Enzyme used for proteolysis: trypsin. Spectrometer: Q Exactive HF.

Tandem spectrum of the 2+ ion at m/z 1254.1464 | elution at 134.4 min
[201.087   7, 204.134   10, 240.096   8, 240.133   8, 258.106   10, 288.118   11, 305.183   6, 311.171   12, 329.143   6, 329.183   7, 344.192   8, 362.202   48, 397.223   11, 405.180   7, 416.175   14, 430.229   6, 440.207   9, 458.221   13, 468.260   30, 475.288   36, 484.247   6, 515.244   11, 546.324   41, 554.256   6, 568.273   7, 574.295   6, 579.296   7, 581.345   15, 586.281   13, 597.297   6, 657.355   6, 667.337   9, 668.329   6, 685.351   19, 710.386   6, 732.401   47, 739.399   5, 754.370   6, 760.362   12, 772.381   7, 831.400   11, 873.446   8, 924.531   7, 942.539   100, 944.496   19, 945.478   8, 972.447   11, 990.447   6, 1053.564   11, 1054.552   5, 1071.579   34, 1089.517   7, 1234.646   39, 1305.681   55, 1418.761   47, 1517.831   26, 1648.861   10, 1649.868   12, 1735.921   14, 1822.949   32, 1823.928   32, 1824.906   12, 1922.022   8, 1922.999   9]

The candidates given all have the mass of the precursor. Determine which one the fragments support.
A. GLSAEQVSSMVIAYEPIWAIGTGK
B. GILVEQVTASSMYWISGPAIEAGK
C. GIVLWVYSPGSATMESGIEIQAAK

The answer is GLSAEQVSSMVIAYEPIWAIGTGK, option A.

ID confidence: 99%
Fragment matches: internal AE at 201.09 | y2 at 204.13 | internal EQ-H2O at 240.10 | b3-H2O at 240.13 | internal EQ at 258.11 | internal SAE at 288.12 | y3 at 305.18 | b4-H2O at 311.17 | internal AEQ at 329.14 | b4 at 329.18 | y4-H2O at 344.19 | y4 at 362.20 | internal PIW at 397.22 | internal VSSM at 405.18 | internal SAEQ at 416.18 | a5 at 430.23 | b5-H2O at 440.21 | b5 at 458.22 | internal PIWA at 468.26 | y5 at 475.29 | y6 at 546.32 | b6-H2O at 568.27 | internal PIWAI at 581.35 | b6 at 586.28 | a7 at 657.36 | b7-H2O at 667.34 | b7-NH3 at 668.33 | b7 at 685.35 | y7 at 732.40 | b8-H2O at 754.37 | b8 at 772.38 | y9-H2O at 924.53 | y9 at 942.54 | b10-H2O at 972.45 | b10 at 990.45 | y10-H2O at 1053.56 | y10-NH3 at 1054.55 | y10 at 1071.58 | b11 at 1089.52 | y11 at 1234.65 | y12 at 1305.68 | y13 at 1418.76 | y14 at 1517.83 | y15 at 1648.86 | y15 M+1 at 1649.87 | y16 at 1735.92 | y17 at 1822.95 | y18 at 1922.02